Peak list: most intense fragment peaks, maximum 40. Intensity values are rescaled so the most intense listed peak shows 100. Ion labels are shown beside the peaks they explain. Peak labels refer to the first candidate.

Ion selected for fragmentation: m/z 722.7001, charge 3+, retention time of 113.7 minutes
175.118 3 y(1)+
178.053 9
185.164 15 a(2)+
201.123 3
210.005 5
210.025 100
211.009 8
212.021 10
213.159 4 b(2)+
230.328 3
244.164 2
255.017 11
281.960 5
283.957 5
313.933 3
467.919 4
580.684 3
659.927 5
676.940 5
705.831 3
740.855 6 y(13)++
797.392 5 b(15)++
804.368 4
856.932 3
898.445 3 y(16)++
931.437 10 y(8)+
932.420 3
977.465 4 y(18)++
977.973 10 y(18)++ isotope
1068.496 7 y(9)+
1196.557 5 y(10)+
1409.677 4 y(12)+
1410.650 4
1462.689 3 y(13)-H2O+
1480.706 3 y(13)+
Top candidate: VISAMALANVQHGDWNNAVR (fairly high, 90%)
Modifications: none; Elemental formula: C93H148N30O28S; Calculated monoisotopic mass: 2165.0800 Da; Matched intensity: 29%; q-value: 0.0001

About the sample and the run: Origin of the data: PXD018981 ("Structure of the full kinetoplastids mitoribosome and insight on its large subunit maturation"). Organisms in this study: Leishmania tarentolae and Trypanosoma cruzi cruzi. Digestion enzyme: trypsin. Run on Q Exactive.